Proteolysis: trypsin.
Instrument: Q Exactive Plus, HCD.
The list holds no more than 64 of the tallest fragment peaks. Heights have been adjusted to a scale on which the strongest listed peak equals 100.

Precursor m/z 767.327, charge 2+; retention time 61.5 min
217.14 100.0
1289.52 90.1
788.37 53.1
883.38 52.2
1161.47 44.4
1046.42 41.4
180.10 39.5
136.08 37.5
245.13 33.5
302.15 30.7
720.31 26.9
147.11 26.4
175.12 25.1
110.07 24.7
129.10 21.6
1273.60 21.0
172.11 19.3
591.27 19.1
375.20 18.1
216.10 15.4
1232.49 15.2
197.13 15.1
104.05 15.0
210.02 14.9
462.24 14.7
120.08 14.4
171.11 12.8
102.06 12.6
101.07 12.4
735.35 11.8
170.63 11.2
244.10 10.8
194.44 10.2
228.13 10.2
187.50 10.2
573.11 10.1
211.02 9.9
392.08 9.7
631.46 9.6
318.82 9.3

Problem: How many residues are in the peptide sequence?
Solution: The peptide has 13 residues.

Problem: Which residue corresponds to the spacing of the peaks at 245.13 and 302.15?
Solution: That is a gap of 57.02, so it matches glycine (G) (residue mass 57.02).

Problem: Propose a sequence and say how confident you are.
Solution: MLGADYYETDAER 99%

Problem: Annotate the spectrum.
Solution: 217.14 -> a2, 1289.52 -> y11, 883.38 -> y7, 1161.47 -> y9, 1046.42 -> y8, 136.08 -> Y immonium, 245.13 -> b2, 302.15 -> b3, 720.31 -> y6, 175.12 -> y1, 591.27 -> y5, 375.20 -> y3, 1232.49 -> y10, 104.05 -> M immonium, 171.11 -> internal-LG, 102.06 -> E immonium

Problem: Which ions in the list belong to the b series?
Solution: b2 and b3.